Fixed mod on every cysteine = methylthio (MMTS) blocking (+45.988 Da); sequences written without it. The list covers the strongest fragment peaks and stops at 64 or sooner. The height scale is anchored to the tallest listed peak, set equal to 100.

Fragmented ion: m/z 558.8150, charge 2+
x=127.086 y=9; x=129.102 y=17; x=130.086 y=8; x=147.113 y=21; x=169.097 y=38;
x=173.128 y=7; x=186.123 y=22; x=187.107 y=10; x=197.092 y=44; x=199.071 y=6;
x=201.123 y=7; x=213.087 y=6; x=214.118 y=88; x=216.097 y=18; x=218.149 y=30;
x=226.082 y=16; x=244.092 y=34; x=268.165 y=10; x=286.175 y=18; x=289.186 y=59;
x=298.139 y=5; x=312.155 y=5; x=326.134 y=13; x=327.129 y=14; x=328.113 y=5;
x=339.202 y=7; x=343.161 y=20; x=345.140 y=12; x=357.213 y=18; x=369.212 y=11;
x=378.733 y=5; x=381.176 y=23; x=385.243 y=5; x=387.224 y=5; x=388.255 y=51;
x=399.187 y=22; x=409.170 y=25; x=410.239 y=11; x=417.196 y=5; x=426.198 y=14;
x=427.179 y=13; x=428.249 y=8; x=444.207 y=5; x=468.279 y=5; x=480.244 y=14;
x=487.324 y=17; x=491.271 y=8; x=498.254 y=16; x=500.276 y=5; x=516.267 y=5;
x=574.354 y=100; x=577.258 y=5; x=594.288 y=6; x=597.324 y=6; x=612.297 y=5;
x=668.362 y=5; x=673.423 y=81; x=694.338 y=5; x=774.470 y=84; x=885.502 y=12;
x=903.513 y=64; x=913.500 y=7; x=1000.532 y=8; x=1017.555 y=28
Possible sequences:
1. VNETVSVVAAK - confident
Modifications: none
Formula: C48H85N13O17
Intensity explained: 82%
Taxon: Marchantia polymorpha
Neutral mass: 1115.615 Da
Marked peaks: 574.354 -> y6 | 214.118 -> b2 | 774.470 -> y8 | 673.423 -> y7 | 903.513 -> y9 | 289.186 -> y3 | 388.255 -> y4 | 197.092 -> b2-17 | 169.097 -> VS-18 internal | 244.092 -> NE internal | 218.149 -> y2 | 1017.555 -> y10 | 186.123 -> a2 | 147.113 -> y1 | 343.161 -> b3 | 216.097 -> NE-28 internal | 357.213 -> SVVA internal | 286.175 -> VSV internal | 487.324 -> y5 | 129.102 -> y1-18 | 226.082 -> NE-18 internal | 426.198 -> b4-18 | 327.129 -> NET-18 internal | 427.179 -> b4-17 | 326.134 -> b3-17 | 885.502 -> y9-18 | 345.140 -> NET internal | 268.165 -> VSV-18 internal | 187.107 -> VS internal | 130.086 -> y1-17 | 1000.532 -> y10-17 | 201.123 -> y2-17 | 612.297 -> b6-18 | 387.224 -> TVSV internal | 444.207 -> b4 | 500.276 -> y10-18^2+ | 378.733 -> y8-18^2+ | 385.243 -> VSVV internal | 417.196 -> ETVS internal

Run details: Origin (species): Marchantia polymorpha. The proteins were cleaved with trypsin. The fragmentation method was HCD, and the measurements were made on Orbitrap Exploris 480.